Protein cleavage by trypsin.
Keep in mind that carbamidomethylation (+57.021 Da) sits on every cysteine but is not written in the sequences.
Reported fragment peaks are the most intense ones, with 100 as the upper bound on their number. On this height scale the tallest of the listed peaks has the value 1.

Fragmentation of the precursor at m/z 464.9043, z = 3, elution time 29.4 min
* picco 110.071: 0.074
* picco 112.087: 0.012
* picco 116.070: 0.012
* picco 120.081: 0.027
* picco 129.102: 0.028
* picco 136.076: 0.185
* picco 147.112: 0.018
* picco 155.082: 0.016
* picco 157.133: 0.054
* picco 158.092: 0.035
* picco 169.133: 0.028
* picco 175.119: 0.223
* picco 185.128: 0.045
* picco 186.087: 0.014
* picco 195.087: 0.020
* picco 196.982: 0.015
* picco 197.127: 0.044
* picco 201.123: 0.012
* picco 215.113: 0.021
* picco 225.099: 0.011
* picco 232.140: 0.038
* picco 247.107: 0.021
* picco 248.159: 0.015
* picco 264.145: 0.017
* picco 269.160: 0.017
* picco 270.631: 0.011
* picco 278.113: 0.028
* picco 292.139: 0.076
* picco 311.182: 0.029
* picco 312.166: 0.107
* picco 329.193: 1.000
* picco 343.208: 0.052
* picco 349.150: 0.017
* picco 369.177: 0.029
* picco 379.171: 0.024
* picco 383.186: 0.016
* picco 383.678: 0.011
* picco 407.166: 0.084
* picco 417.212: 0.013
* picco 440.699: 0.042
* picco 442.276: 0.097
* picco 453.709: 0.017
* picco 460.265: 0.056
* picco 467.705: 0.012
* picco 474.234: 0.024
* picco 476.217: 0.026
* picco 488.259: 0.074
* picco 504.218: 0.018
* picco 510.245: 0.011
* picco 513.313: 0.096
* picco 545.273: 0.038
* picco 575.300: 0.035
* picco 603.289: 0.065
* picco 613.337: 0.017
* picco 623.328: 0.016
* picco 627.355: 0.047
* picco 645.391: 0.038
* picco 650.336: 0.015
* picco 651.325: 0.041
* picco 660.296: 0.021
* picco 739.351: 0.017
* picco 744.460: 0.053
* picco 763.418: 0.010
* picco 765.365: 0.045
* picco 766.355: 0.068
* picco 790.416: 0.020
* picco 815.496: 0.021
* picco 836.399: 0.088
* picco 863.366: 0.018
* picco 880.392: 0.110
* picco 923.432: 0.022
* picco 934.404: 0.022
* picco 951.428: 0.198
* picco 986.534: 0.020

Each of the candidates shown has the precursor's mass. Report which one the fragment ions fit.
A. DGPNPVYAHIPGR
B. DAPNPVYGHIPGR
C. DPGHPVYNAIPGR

C, namely DPGHPVYNAIPGR.

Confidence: secure
Explained peaks: y1 at 175.119; y2 at 232.140; y3 at 329.193; y4 at 442.276; y5 at 513.313; y6 at 627.355; y7 at 790.416; y9 at 986.534; b4 at 407.166; b5 at 504.218; b6 at 603.289; b7 at 766.355; b7 2+ at 383.678; b8 at 880.392; b8 2+ at 440.699; b9 at 951.428; b9 2+ at 476.217; y1-NH3 at 158.092; y2-NH3 at 215.113; y3-H2O at 311.182; y3-NH3 at 312.166; b8-NH3 at 863.366; b9-NH3 at 934.404; b9-NH3 2+ at 467.705; a4 at 379.171; a9 at 923.432; int(PG) at 155.082; int(AI-CO) at 157.133; int(PV-CO) at 169.133; int(AI) at 185.128; int(NA) at 186.087; int(GH) at 195.087; int(PV) at 197.127; int(YN) at 278.113; int(PGH) at 292.139; int(YNA) at 349.150; int(PVYN) at 474.234; int(PGHPV) at 488.259; int(PVYNA) at 545.273; int(PGHPVY) at 651.325; immonium H at 110.071; immonium R-NH3 at 112.087; immonium Y at 136.076